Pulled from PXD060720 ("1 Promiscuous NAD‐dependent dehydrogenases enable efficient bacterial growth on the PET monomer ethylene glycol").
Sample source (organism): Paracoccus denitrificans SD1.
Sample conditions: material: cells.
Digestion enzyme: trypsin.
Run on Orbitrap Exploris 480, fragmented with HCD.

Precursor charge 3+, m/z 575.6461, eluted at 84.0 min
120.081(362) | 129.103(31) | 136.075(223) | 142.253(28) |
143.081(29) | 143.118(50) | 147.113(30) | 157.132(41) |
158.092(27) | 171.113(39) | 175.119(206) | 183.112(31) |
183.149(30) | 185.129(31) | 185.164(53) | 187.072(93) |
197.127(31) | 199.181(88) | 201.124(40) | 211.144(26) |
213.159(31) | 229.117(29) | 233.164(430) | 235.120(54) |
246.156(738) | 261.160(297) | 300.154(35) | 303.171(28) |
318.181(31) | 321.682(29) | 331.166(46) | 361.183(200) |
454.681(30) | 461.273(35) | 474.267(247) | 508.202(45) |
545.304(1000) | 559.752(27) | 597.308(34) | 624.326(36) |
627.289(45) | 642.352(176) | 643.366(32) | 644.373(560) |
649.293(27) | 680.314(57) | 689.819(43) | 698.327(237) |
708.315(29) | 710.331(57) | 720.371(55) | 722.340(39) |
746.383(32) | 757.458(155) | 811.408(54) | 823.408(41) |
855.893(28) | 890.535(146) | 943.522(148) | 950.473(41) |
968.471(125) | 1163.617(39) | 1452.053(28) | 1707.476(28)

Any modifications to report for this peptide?
No, none to report.

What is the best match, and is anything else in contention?
IFVTTGYGELVALDAR
Confidence in the match: 99%
Other possibilities: -

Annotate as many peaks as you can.
120.081  imm(F)
136.075  imm(Y)
143.118  VA-CO internal
157.132  AL-CO internal
158.092  y1-NH3
171.113  VA internal
175.119  y1
183.112  VT-H2O internal
185.129  AL internal
185.164  LV-CO internal
187.072  GE internal
201.124  VT internal
213.159  LV internal
229.117  LD internal
233.164  a2
246.156  y2
261.160  b2
300.154  GEL internal
361.183  y3
461.273  b4
474.267  y4
545.304  y5
644.373  y6
757.458  y7
943.522  y9
968.471  b9

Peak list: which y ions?
y1, y2, y3, y4, y5, y6, y7 and y9.